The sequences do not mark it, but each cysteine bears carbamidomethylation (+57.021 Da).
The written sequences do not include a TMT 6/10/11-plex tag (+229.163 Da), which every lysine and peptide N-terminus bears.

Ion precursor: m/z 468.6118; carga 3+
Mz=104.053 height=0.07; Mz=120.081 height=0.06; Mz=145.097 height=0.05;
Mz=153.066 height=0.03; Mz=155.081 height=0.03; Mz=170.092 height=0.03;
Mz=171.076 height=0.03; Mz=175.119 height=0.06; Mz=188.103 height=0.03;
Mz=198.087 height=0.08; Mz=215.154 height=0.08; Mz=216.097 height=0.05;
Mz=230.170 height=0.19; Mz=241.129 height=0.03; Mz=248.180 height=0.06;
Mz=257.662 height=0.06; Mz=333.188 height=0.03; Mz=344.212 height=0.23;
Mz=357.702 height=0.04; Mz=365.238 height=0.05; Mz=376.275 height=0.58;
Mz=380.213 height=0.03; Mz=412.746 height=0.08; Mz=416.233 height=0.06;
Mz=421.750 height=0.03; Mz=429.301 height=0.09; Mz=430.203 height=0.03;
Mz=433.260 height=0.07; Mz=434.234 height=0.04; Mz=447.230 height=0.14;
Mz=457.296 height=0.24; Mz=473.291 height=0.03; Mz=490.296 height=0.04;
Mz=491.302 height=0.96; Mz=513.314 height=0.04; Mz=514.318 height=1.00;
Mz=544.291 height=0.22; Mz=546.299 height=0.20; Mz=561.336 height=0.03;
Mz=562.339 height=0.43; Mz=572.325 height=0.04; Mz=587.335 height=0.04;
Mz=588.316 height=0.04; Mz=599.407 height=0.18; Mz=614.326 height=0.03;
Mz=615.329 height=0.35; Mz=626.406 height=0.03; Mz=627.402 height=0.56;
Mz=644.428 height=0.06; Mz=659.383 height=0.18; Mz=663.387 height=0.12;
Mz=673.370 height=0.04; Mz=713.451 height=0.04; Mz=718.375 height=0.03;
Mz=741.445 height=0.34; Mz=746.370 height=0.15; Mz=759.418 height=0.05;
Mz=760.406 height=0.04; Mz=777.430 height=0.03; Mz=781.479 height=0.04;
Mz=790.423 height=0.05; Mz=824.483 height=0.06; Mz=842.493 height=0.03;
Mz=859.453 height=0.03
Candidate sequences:
- NIGLNTADK - 99%
Elemental formula: C55[13C]8H108N14[15N]2O19
Precursor mass error: -3.6 ppm
Intensity explained: 66%
Protein: RNA recognition motif-containing protein (CTHT_0044440, G0S940)
Residues: 9-17
Organism: Chaetomium thermophilum
Precursor neutral mass: 1402.814 Da
Ions assigned:
ion	m/z
internal NT-CO	188.103
internal NT-H2O	198.087
internal NT	216.097
whole tag	230.170
b1	344.212
y1	376.275
y5-H2O^2	380.213
a2	429.301
b2	457.296
y2-H2O	473.291
y2	491.302
b3	514.318
y3	562.339
a4	599.407
b4	627.402
y4	663.387
a5	713.451
b5	741.445
y5-H2O	759.418
y5-NH3	760.406
y5	777.430
b6-H2O	824.483
b6	842.493

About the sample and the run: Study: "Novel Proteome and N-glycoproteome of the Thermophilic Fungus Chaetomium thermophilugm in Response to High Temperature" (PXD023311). The sample originates from Thermochaetoides thermophila. Recorded for this sample: strain: CGMCC 3.17990; material: mycelium; medium: CCM medium; time: 3 days growth; temperature: 30, 50 and 55 °C mixed in one TMT set; fraction: 6. For digestion, trypsin was used. Setup: Q Exactive Plus, HCD.